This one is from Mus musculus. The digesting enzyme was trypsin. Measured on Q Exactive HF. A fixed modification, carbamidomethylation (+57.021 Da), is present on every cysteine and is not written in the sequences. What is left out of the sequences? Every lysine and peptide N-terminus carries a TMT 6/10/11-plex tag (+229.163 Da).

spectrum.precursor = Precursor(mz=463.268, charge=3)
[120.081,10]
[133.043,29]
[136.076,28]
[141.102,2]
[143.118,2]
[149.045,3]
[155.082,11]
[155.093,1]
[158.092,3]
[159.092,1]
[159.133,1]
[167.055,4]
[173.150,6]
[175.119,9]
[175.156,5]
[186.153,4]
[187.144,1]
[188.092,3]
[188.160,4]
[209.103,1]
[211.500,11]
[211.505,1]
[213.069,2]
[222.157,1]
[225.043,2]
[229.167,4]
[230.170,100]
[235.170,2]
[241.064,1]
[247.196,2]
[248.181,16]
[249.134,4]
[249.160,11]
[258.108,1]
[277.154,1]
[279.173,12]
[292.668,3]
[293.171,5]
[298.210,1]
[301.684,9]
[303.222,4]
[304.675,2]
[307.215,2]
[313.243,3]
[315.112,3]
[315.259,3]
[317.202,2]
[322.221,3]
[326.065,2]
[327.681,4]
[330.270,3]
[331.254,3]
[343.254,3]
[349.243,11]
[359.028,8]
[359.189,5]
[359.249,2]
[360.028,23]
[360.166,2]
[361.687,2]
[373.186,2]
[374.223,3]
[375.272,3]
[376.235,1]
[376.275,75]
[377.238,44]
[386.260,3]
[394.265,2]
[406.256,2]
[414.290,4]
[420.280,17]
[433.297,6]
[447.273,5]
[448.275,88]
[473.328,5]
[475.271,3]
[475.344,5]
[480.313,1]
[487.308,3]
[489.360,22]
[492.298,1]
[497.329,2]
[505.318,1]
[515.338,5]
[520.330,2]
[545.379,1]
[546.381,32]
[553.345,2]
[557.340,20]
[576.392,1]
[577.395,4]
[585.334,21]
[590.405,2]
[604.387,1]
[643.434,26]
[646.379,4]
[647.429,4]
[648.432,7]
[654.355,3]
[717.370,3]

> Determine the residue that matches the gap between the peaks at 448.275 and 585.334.
The interval measures 137.059 and matches histidine (H), residue mass 137.059.

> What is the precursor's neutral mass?
Take the m/z, subtract 1.00728, multiply what remains by 3, and you get 1386.782 Da.

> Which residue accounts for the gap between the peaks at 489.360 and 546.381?
Difference 57.021, in line with glycine (G) (residue mass 57.021).

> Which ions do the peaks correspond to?
376.28	y1 +K
489.36	y2 +I
546.38	y3 +G
643.43	y4 +P
322.22	y4²⁺
377.24	b1 +F
448.28	b2 +A
585.33	b3 +H
293.17	b3²⁺
373.19	b4²⁺ +C
359.25	y1-NH3
349.24	a1
420.28	a2
557.34	a3
155.08	internal PG
209.10	internal AH
315.11	internal CPG
120.08	imm. F
133.04	imm. C(cam)
230.17	intact tag

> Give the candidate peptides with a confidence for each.
  FAHCPGIK (very high)

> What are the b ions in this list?
b1, b2, b3 and b4.

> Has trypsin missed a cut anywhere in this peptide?
No site was missed.

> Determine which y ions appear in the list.
y1, y2, y3 and y4.

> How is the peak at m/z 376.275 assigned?
m/z 376.275 represents y1, namely the last residue (K), charge 1+.